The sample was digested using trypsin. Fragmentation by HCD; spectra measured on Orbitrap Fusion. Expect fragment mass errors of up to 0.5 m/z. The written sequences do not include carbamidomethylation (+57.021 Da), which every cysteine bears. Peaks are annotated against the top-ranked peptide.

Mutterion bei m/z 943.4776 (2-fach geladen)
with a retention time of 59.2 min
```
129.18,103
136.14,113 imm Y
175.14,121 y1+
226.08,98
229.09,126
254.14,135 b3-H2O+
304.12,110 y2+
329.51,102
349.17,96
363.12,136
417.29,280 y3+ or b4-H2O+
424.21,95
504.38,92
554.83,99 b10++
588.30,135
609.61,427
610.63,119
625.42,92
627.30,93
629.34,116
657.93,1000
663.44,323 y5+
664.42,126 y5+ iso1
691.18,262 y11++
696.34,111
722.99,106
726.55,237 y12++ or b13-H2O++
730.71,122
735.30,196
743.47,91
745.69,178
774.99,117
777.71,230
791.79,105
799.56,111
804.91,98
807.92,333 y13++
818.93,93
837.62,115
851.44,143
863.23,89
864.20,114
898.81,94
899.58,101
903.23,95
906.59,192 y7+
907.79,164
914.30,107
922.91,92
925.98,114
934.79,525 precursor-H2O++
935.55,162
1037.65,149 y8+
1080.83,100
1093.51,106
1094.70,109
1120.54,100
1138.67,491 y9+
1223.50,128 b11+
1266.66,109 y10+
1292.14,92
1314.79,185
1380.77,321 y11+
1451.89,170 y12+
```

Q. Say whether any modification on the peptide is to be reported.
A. No, there is none to report.

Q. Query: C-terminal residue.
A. It is arginine (R).

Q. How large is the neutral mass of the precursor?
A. That works out to 1884.941 Da: (m/z − 1.00728) × 2.

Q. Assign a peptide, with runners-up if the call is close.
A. ASLYANQTMKDFVIER - 0.99

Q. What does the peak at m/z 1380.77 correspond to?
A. m/z 1380.77 is labelled y11+, which refers to the last 11 residues (NQTMKDFVIER), charge 1+.

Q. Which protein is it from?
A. Uncharacterized protein (KEC54_11315, A0A2N9ATB1), residues 243 to 258 (other genes whose proteins hold it: 1).

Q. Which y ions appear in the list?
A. y1, y2, y5, y7, y8, y9, y10, y11, y12 and y13.